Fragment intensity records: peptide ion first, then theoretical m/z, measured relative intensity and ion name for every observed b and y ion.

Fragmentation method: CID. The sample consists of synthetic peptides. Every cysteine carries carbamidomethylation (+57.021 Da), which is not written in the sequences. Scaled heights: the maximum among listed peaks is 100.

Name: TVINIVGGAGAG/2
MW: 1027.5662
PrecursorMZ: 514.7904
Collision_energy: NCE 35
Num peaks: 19
147.076 1 y2
201.123 5 b2
204.098 6 y3
275.135 3 y4
314.207 15 b3
332.156 7 y5
389.178 84 y6
428.250 15 b4
488.246 100 y7
541.334 65 b5
601.330 8 y8
640.403 89 b6
697.424 5 b7
715.373 20 y9
754.446 4 b8
825.483 22 b9
828.457 3 y10
882.504 14 b10
953.541 1 b11

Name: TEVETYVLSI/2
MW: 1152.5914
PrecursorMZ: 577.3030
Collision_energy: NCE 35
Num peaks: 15
219.134 46 y2
231.098 8 b2
330.166 4 b3
332.218 41 y3
431.286 50 y4
459.209 10 b4
560.256 100 b5
594.350 32 y5
695.397 16 y6
723.320 60 b6
822.388 75 b7
824.440 5 y7
923.508 9 y8
935.472 60 b8
1022.504 39 b9

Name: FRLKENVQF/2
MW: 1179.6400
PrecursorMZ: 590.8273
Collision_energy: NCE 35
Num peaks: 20
166.086 1 y1
294.145 21 y2
304.177 22 b2
393.213 9 y3
394.724 5 b6²⁺
417.261 11 b3
439.243 1 y7²⁺
444.259 18 b7²⁺
507.256 8 y4
508.288 92 b8²⁺
517.293 69 y8²⁺
545.356 28 b4
636.299 3 y5
674.398 23 b5
764.394 4 y6
788.441 23 b6
877.478 11 y7
887.510 100 b7
1015.568 8 b8
1033.579 1 y8

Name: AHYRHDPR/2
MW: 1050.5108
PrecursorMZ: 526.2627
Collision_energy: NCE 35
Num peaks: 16
175.119 56 y1
209.103 12 b2
272.172 60 y2
333.167 7 b5²⁺
340.683 3 y5²⁺
372.167 33 b3
387.199 10 y3
390.680 11 b6²⁺
439.207 26 b7²⁺
490.744 50 y7²⁺
665.327 11 b5
680.359 100 y5
780.354 45 b6
843.422 26 y6
877.406 65 b7
980.481 1 y7

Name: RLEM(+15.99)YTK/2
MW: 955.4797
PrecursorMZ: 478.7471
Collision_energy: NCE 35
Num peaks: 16
147.113 26 y1
248.160 24 y2
270.192 9 b2
273.639 9 b4²⁺
344.155 5 y5²⁺
355.171 11 b5²⁺
399.235 49 b3
400.697 22 y6²⁺
405.694 39 b6²⁺
411.224 19 y3
546.270 41 b4
558.259 33 y4
687.302 10 y5
709.334 52 b5
800.386 14 y6
810.381 100 b6

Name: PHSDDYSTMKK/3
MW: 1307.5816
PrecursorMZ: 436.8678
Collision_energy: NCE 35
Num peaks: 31
138.108 1 y2²⁺
147.113 5 y1
219.093 2 b4²⁺
235.119 21 b2
254.152 4 y4²⁺
275.208 4 y2
276.606 3 b5²⁺
297.668 15 y5²⁺
322.151 4 b3
358.138 6 b6²⁺
379.199 100 y6²⁺
401.654 22 b7²⁺
406.248 14 y3
436.713 2 y7²⁺
437.178 2 b4
452.178 2 b8²⁺
494.226 5 y8²⁺
507.296 24 y4
517.698 2 b9²⁺
537.742 40 y9²⁺
552.205 57 b5
581.745 8 b10²⁺
594.328 26 y5
606.272 51 y10²⁺
715.268 12 b6
757.391 2 y6
802.300 2 b7
872.418 1 y7
903.348 1 b8
1034.388 4 b9
1074.477 1 y9

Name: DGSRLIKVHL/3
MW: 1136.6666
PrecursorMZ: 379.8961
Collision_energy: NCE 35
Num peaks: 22
132.102 5 y1
173.056 2 b2
184.618 1 y3²⁺
265.140 1 b5²⁺
269.161 4 y2
305.208 1 y5²⁺
321.682 2 b6²⁺
368.229 12 y3
385.730 1 b7²⁺
416.189 3 b4
435.264 1 b8²⁺
439.800 1 y7²⁺
496.324 19 y4
503.793 100 b9²⁺
511.827 37 y9²⁺
529.273 7 b5
609.408 2 y5
642.357 4 b6
722.492 1 y6
770.452 1 b7
869.520 1 b8
878.593 1 y7

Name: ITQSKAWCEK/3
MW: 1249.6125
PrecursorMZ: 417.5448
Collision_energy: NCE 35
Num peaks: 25
147.113 1 y1
215.139 22 b2
218.597 1 y3²⁺
276.155 1 y2
279.666 1 b5²⁺
311.636 1 y4²⁺
315.184 1 b6²⁺
343.198 1 b3
347.155 4 y5²⁺
408.224 2 b7²⁺
411.202 2 y6²⁺
430.230 1 b4
436.186 2 y3
454.718 25 y7²⁺
488.239 1 b8²⁺
518.748 92 y8²⁺
552.761 16 b9²⁺
558.325 1 b5
569.271 100 y9²⁺
622.265 2 y4
629.362 1 b6
693.302 3 y5
821.397 1 y6
908.429 1 y7
975.472 1 b8

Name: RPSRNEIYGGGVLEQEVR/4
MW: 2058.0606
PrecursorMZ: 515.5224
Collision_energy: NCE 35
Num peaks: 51
166.436 1 b4³⁺
171.100 1 b3²⁺
175.119 3 y1
202.119 1 y3²⁺
204.451 1 b5³⁺
247.465 1 b6³⁺
249.151 1 b4²⁺
254.161 1 b2
266.148 2 y4²⁺
274.187 5 y2
285.159 1 b7³⁺
306.172 1 b5²⁺
330.669 4 y5²⁺
339.514 1 b8³⁺
341.193 1 b3
387.211 18 y6²⁺
396.535 1 b11³⁺
403.230 8 y3
427.236 1 b7²⁺
429.558 6 b12³⁺
436.745 1 y7²⁺
465.256 1 y8²⁺
467.253 22 b13³⁺
493.767 5 y9²⁺
497.294 8 b4
510.267 2 b14³⁺
522.278 1 y10²⁺
531.289 18 y4
537.278 1 b9²⁺
552.953 1 b15³⁺
565.789 1 b10²⁺
573.632 1 y15³⁺
594.299 17 b11²⁺
595.967 12 b16³⁺
611.337 2 b5
628.990 5 b17³⁺
643.834 100 b12²⁺
660.331 23 y5
660.351 23 y12²⁺
700.376 36 b13²⁺
724.873 2 y13²⁺
740.380 1 b6
764.897 8 b14²⁺
773.415 4 y6
781.894 1 y14²⁺
828.926 1 b15²⁺
853.464 1 b7
872.484 1 y7
893.448 2 b16²⁺
903.461 1 y16²⁺
929.505 1 y8

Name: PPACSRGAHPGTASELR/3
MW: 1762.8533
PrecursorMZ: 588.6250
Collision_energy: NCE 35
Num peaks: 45
175.119 2 y1
195.113 1 b2
209.126 1 y3²⁺
252.642 1 y4²⁺
266.150 1 b3
288.161 51 y5²⁺
288.203 51 y2
335.160 1 b6²⁺
338.685 1 y6²⁺
363.671 1 b7²⁺
367.196 1 y7²⁺
399.190 1 b8²⁺
415.722 37 y8²⁺
417.246 4 y3
426.181 1 b4
484.251 1 y9²⁺
504.278 6 y4
513.213 1 b5
516.246 3 b10²⁺
519.770 1 y10²⁺
544.756 5 b11²⁺
548.281 3 y11²⁺
575.315 8 y5
595.280 1 b12²⁺
626.331 1 y12²⁺
630.799 3 b13²⁺
669.314 4 b6
669.847 4 y13²⁺
674.315 4 b14²⁺
676.362 8 y6
726.335 2 b7
733.384 14 y7
738.836 100 b15²⁺
749.863 9 y14²⁺
785.381 28 y15²⁺
795.378 10 b16²⁺
797.372 3 b8
830.437 34 y8
833.908 92 y16²⁺
934.431 29 b9
967.496 2 y9
1031.484 1 b10
1038.533 1 y10
1095.554 1 y11
1476.665 1 b15